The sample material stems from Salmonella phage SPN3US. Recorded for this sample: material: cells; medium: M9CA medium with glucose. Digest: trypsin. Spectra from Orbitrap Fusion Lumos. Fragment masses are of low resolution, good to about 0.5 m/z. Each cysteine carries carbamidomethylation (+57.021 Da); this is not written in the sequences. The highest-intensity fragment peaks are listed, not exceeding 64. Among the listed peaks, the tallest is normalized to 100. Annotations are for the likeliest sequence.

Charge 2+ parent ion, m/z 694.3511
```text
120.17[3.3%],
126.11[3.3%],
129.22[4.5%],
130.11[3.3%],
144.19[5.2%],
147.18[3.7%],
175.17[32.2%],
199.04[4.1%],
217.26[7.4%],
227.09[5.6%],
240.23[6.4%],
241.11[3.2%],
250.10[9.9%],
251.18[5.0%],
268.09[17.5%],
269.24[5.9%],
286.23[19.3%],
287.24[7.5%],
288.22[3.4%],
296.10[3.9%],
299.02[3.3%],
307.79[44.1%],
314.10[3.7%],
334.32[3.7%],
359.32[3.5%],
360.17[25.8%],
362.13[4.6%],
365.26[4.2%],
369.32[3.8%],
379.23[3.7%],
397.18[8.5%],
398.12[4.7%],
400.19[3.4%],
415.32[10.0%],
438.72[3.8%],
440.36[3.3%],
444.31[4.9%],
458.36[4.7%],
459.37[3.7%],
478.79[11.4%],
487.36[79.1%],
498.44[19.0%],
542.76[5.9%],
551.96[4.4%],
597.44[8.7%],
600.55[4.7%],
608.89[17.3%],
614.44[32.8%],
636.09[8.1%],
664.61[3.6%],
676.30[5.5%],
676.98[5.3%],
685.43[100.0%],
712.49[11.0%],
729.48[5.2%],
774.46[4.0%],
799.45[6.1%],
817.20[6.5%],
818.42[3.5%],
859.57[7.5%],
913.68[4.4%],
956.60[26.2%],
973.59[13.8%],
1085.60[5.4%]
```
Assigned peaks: 120.17: immonium F, 144.19: a1, 175.17: y1, 268.09: b2-18, 286.23: b2, 307.79: y5^2, 365.26: y6^2, 397.18: b3-18, 415.32: b3, 444.31: y3, 487.36: y8^2, 498.44: y4-17, 551.96: y9^2, 597.44: y5-17, 608.89: y10^2, 614.44: y5, 685.43: parent-18^2, 712.49: y6-17, 729.48: y6, 774.46: b6, 859.57: y7-17, 956.60: y8-17, 973.59: y8, 1085.60: y9-17
Interpretation: [Acetyl]-ENEPFDVALRR (prob. 0.85)
PTMs: acetylation on the N-terminus
Intensity explained: 69%
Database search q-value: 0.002
Observed mass: 1386.688 Da